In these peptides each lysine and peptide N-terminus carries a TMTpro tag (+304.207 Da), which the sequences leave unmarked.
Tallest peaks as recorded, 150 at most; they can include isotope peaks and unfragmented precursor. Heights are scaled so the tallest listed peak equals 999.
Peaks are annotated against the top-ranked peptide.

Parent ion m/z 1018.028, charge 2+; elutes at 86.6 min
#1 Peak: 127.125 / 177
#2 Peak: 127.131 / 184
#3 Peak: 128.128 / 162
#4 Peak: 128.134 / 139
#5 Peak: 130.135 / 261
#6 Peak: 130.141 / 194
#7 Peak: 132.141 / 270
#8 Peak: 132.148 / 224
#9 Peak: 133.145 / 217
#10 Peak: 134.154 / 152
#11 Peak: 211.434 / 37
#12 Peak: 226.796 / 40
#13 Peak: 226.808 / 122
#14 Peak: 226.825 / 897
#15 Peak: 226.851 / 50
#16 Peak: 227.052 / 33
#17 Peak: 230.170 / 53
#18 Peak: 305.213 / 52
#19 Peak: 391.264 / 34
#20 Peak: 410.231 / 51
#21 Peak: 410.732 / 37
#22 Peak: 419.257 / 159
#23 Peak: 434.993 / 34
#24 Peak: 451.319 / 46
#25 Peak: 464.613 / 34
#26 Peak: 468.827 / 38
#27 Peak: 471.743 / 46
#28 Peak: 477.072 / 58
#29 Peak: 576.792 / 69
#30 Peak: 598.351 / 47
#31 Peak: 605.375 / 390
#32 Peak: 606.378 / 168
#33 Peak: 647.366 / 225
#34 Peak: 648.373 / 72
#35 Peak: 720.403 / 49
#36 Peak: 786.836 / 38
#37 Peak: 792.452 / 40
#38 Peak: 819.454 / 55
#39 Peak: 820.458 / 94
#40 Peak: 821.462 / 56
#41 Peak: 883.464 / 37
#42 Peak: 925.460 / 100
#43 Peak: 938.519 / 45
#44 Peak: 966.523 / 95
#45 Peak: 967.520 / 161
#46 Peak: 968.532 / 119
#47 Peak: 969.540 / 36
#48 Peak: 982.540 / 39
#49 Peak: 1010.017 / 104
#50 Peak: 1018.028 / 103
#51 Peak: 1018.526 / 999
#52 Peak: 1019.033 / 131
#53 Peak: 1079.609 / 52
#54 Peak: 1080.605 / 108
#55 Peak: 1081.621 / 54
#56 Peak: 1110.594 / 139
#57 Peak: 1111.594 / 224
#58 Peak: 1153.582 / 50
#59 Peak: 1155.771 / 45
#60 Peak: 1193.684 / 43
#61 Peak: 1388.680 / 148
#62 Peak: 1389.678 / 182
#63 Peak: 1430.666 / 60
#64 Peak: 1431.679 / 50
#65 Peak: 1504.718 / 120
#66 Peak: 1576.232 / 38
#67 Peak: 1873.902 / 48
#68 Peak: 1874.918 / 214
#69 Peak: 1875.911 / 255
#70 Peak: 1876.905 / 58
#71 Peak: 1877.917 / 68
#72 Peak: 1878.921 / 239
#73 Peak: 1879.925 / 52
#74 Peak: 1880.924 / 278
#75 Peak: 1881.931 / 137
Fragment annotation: y5+ (605.38) | y6+ (720.40) | y7+ (883.46) | y8+ (982.54) | y9+ (1110.59) | y11+ (1388.68) | b1+ (419.26) | b3+ (647.37) | b5+ (925.46) | b9+ (1430.67) | a1+ (391.26) | precursor++ (1018.03) | cleaved tag (305.21) | reporter ion (127.13) | reporter ion (127.13) | reporter ion (128.13) | reporter ion (128.13) | reporter ion (130.14) | reporter ion (130.14) | reporter ion (132.14) | reporter ion (132.15) | reporter ion (133.15) | reporter ion (134.15) | y5+ isotope (606.38) | b3+ isotope (648.37) | y11+ isotope (1389.68) | b9+ isotope (1431.68)
Leading candidate: NIDYDQVYDVLAFR 99%
Modifications: only the fixed ones | Monoisotopic mass: 2034.0383 Da | Share of listed intensity explained: 41% | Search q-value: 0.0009 | Protein: GTP pyrophosphokinase (Bd1570, Q6MMQ6) | Protein positions: 265-278 | Taxon: Bdellovibrio bacteriovorus | Order not shown by the fragments: I2-D3, Y4-D5, V10-R14
Probably co-isolated: TLNDAFIILDESQNTTIEQM[Oxidation]K, charge 3, m/z 1016.87; its peaks: y1+ (451.32) | y2+ (598.35) | b5+ (819.45) | b6+ (966.52) | y5+ (968.53) | b7+ (1079.61)

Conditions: The sample material stems from Bdellovibrio bacteriovorus HD100. Sample conditions: strain: HD100 and K-12 MG1655; material: cell pellet; genotype: wild type; medium: Ca/HEPES buffer. Digestion enzyme: trypsin. Acquisition instrument: Orbitrap Fusion Lumos.